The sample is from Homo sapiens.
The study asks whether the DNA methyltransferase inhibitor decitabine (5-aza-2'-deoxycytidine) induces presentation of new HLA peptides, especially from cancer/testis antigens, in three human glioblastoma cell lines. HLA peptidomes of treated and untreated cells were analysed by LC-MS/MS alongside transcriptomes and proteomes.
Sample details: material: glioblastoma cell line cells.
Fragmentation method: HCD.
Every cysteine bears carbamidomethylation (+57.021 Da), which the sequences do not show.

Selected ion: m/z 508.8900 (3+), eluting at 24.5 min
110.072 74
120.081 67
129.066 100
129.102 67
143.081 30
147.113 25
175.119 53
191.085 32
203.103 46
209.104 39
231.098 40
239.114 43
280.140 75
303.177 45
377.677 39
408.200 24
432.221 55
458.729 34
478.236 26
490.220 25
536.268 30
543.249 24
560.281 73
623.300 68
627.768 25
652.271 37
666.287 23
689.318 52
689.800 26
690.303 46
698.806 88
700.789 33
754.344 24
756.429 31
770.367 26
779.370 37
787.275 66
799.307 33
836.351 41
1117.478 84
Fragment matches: 175.12 = y1, 303.18 = y2, 432.22 = y3, 560.28 = y4, 689.32 = y5, 1117.48 = y9, 627.77 = y10²⁺, 698.81 = y12²⁺, 129.07 = b2, 408.20 = b5, 836.35 = b9, 543.25 = y4-NH3, 689.80 = y12-H2O²⁺, 690.30 = y12-NH3²⁺, 143.08 = internal AA, 209.10 = internal AH, 280.14 = internal AAH, 110.07 = immonium H
Candidate peptides:
#1 GAAAHPDSEEQQ[Deamidated]QR | moderate, 80%
#2 GAAAHPDSEEQQQ[Deamidated]R | very weak, 10%
Too few site-determining ions to place the modification firmly.
Measured neutral mass: 1523.648 Da